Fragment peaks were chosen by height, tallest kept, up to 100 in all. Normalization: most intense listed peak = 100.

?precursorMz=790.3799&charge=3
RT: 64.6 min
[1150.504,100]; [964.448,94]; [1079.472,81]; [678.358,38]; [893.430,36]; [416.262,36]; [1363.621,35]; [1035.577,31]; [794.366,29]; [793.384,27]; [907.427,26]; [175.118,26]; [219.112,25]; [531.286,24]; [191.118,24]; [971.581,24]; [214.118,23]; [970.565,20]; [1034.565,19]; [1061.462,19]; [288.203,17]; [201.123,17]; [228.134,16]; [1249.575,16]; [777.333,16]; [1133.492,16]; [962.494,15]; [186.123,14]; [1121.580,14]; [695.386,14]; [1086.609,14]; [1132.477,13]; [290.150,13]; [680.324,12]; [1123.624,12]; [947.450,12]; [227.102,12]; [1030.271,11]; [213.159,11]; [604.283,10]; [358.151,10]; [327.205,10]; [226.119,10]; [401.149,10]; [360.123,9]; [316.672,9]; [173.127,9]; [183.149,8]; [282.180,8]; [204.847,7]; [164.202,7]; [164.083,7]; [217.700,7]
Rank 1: FAAFGWNVINVADGNDFDQLR
Estimated confidence: 99%
PTMs: none; Formula: C108H153N29O32; Monoisotopic mass: 2368.1236 Da; Mass error: -2.4 ppm; Matched intensity: 71%; Cleavages seen: 17 of 20; From protein: Transketolase, thiamine diphosphate binding domain protein (HMP0721_1323, E6MH38); Organism: Pseudoramibacter alactolyticus; Neutral mass: 2368.118 Da; Order not shown by the fragments: F1-A2, F4-W6
Peak assignments:
175.118	y1
186.123	internal NV-CO
191.118	a2
213.159	internal VI
214.118	internal NV
219.112	b2
228.134	internal IN
288.203	y2
290.150	b3
327.205	internal NVI
358.151	internal GWN
416.262	y3
531.286	y4
678.358	y5
680.324	b6
777.333	b7-NH3
793.384	y6
794.366	b7
893.430	b8
907.427	y7
964.448	y8
1061.462	y9-H2O
1079.472	y9
1133.492	y10-NH3
1150.504	y10
1249.575	y11
1363.621	y12

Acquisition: The study covers Anaerostipes caccae and Pseudoramibacter alactolyticus. Sample conditions: material: cells; time: mid-exponential phase. Proteins were cut into peptides with trypsin. Instrument: Q Exactive (fragmentation by HCD).